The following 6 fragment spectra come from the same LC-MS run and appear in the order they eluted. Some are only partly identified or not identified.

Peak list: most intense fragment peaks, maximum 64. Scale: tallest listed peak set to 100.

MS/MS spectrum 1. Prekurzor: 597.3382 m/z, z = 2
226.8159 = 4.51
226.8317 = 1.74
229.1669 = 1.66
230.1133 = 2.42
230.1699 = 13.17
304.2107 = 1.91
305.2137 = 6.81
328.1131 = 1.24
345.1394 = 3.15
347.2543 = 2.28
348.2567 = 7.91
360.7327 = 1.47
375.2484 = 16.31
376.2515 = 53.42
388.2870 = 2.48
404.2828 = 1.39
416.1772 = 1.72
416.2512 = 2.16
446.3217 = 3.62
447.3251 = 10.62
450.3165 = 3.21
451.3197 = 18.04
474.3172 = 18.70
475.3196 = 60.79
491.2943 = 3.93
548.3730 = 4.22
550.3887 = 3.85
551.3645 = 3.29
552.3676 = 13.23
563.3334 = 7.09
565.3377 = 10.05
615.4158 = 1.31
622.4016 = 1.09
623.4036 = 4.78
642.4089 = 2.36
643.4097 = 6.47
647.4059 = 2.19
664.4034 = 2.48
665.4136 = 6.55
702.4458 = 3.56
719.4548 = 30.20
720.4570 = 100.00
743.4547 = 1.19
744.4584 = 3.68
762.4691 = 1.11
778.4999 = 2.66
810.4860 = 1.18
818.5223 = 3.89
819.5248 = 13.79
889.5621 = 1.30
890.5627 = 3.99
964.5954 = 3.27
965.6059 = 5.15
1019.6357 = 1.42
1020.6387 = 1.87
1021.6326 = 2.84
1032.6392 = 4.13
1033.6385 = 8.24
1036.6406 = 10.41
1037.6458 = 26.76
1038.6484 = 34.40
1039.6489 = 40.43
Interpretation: TQDAIDVK[TMTpro], medium
Identified fragments:
  451.32 y1
  305.21 tag ion
  665.41 y3
  550.39 y2
  345.14 b3
  778.50 y4
  230.11 b2
  647.41 y3-H2O
  416.18 b4
  328.11 b3-NH3

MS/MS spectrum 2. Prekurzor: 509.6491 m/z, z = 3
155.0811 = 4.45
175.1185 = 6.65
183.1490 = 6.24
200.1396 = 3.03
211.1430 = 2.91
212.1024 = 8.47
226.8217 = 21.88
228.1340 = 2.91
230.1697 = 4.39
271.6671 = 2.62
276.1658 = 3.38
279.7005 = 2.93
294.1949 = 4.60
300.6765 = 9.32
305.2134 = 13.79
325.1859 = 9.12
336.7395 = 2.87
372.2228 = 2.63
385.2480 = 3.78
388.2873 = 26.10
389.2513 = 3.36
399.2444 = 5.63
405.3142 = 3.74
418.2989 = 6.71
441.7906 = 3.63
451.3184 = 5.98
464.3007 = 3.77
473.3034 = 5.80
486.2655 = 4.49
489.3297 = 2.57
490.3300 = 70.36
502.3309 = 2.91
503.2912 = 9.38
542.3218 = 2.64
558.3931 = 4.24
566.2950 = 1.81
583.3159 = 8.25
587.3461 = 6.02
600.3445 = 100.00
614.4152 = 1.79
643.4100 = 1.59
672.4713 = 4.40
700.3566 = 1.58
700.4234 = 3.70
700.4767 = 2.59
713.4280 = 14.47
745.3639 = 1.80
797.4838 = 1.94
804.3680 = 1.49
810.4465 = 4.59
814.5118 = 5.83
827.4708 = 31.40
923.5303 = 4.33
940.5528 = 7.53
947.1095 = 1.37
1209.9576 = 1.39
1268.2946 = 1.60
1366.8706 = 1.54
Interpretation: [TMTpro]-KGPLNLPNLTR, medium; alternatively K[TMTpro]GPLNLPNLTR, very low
Identified fragments for the first candidate:
  600.34 y5
  490.33 b2
  827.47 y7
  713.43 y6
  305.21 tag ion
  503.29 y4
  300.68 y5(2+)
  325.19 int(PLN)
  212.10 int(PN)
  583.32 y5-NH3
  940.55 y8
  175.12 y1
  183.15 int(PL-CO)
  814.51 b5
  473.30 b2-NH3
  399.24 b5-NH3(2+)
  294.19 b3(2+)
  810.45 y7-NH3
  486.27 y4-NH3
  155.08 int(GP)
  923.53 y8-NH3
  464.30 b6(2+)
  405.31 a1
  276.17 y2
  389.25 y3
  200.14 int(LN-CO)
  228.13 int(LN)
  211.14 int(PL)
  372.22 y3-NH3
  797.48 b5-NH3

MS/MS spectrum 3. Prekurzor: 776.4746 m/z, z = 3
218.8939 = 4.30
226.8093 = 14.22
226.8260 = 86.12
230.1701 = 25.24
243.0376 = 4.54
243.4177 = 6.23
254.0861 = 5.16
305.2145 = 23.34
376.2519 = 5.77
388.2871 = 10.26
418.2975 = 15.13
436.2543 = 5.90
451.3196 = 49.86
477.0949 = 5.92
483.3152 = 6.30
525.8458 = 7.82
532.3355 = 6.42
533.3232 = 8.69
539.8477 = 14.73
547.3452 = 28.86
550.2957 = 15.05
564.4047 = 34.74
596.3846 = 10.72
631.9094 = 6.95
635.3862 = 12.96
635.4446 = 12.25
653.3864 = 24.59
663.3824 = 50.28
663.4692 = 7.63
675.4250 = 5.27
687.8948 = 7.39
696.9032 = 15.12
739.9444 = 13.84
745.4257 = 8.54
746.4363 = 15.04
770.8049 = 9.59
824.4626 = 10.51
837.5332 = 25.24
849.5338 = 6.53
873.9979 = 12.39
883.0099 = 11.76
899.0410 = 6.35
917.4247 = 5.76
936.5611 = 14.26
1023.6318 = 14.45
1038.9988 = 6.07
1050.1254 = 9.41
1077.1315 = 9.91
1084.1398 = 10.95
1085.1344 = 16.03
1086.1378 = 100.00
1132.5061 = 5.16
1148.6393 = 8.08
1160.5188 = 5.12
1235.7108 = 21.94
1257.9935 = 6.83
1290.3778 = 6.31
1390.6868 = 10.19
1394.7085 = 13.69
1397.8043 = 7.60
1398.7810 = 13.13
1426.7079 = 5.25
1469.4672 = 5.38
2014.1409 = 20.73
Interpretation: [TMTpro]-K[TMTpro]VNQLASEVN[Deamidated]ALK[TMTpro], fairly high
Modifications: a TMTpro tag on the N-terminus, a TMTpro tag on K1, deamidation on N10 and a TMTpro tag on K13; Chemical formula: C85[13C]21H182N20[15N]6O30; Share of listed intensity explained: 21%; Source protein: Flagellar motor switch protein FliG C-terminal domain-containing protein (B9G79_14110, A0A1Z3NB04); Species: Bdellovibrio bacteriovorus
Identified fragments:
  451.32 y1
  564.40 y2
  305.21 tag ion
  539.85 b4(2+)
  739.94 b8(2+)
  874.00 b11-NH3(2+)
  635.44 y3
  596.38 b5(2+)
  770.80 p-NH3(3+)
  631.91 b6(2+)
  849.53 y5
  675.43 b7(2+)

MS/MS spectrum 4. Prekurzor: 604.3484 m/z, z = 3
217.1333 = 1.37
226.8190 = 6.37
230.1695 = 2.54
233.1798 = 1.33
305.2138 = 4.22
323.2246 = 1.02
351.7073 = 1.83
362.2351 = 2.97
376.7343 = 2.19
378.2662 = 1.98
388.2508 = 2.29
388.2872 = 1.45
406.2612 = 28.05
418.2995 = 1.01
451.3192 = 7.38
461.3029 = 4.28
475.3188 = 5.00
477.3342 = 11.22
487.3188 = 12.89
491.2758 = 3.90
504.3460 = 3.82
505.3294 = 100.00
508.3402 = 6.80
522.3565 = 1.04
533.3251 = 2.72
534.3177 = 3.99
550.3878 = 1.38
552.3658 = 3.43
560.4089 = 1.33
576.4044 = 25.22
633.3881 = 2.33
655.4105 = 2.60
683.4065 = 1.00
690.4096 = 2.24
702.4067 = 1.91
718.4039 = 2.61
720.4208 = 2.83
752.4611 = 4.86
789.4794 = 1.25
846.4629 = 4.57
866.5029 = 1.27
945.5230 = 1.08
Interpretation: [TMTpro]-GLENQVNPFGK[TMTpro], fairly high
Modifications: a TMTpro tag on the N-terminus and a TMTpro tag on K11; Chemical formula: C69[13C]14H133N17[15N]4O23; Share of listed intensity explained: 17%; Source protein: histidine kinase (Bd1828, Q6MM20); Species: Bdellovibrio bacteriovorus
Identified fragments:
  451.32 y1
  508.34 y2
  475.32 b2
  752.46 y4
  846.46 b5
  305.21 tag ion
  362.24 b1
  718.40 b4
  655.41 y3
  690.41 a4
  376.73 y4(2+)
  866.50 y5
  945.52 b6

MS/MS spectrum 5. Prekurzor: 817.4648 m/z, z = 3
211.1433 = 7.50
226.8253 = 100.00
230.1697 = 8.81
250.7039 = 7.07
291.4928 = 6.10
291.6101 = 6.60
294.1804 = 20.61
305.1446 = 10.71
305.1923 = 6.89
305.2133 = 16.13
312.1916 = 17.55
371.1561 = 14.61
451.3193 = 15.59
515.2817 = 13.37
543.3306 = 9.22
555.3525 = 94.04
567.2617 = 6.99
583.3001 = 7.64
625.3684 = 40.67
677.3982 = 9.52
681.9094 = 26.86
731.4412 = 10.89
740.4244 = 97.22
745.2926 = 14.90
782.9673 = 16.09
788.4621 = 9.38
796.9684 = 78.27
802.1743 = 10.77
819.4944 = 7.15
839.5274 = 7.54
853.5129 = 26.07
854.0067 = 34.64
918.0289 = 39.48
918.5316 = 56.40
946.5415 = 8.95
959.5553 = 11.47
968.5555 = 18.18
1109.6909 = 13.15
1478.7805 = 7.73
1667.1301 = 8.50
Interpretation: [TMTpro]-GLMAK[TMTpro]PSGEIIETPITAN, fairly high
Modifications: a TMTpro tag on the N-terminus and a TMTpro tag on K5; Chemical formula: C96[13C]14H186N22[15N]4O33S; Share of listed intensity explained: 60%; Source protein: DNA-directed RNA polymerase subunit beta' (rpoC, Q6MJ10); Species: Bdellovibrio bacteriovorus
Identified fragments:
  740.42 b9(2+)
  555.35 b5(2+)
  796.97 b10(2+)
  918.53 b12(2+) M+1
  918.03 b12(2+)
  853.51 b11(2+)
  294.18 int(TPI-H2O)
  968.56 b13(2+)
  312.19 int(TPI)
  305.21 tag ion
  371.16 int(PSGE)
  515.28 y5
  1109.69 b5
  959.56 b13-H2O(2+)
  305.14 y3
  677.40 b4
  788.46 b10-NH3(2+)
  211.14 int(PI)

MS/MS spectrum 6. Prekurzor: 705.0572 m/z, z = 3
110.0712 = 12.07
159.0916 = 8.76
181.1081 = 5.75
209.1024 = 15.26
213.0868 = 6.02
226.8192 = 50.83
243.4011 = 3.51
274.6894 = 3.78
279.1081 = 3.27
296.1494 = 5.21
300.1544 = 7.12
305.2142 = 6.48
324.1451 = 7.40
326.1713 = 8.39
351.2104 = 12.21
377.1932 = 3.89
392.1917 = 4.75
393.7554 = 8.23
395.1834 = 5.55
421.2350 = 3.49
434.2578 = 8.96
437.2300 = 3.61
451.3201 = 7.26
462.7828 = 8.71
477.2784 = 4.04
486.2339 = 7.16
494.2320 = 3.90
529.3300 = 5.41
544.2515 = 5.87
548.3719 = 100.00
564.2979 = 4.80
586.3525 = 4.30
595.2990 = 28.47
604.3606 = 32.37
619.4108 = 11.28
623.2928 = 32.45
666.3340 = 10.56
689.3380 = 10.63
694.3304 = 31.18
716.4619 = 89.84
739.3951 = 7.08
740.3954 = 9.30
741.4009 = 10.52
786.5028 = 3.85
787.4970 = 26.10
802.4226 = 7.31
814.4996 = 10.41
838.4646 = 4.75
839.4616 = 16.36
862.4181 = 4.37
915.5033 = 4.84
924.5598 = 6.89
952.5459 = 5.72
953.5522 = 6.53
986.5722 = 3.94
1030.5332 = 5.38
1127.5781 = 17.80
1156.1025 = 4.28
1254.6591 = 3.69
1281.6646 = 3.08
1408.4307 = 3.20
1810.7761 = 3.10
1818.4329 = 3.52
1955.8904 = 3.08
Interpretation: [TMTpro]-EIGPIATPDLIQW[Dioxidation]APR, fairly high
Modifications: a TMTpro tag on the N-terminus and dioxidation on W13; Chemical formula: C90[13C]7H154N22[15N]2O28; Share of listed intensity explained: 19%; Source protein: Acetyl-coenzyme A synthetase (acsA, Q6MNF1); Species: Bdellovibrio bacteriovorus
Identified fragments:
  604.36 b3
  1127.58 y9
  689.34 y5
  814.50 b5
  434.26 b1
  159.09 Imm-W
  802.42 y6
  305.21 tag ion
  544.25 y4-NH3
  529.33 b2-H2O
  1030.53 y8
  915.50 y7
  564.30 y9(2+)
  586.35 b3-H2O
  986.57 b7
  786.50 a5
  1281.66 y11-H2O

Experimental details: Proteins were subjected to digestion with trypsin. The data come from Orbitrap Fusion Lumos.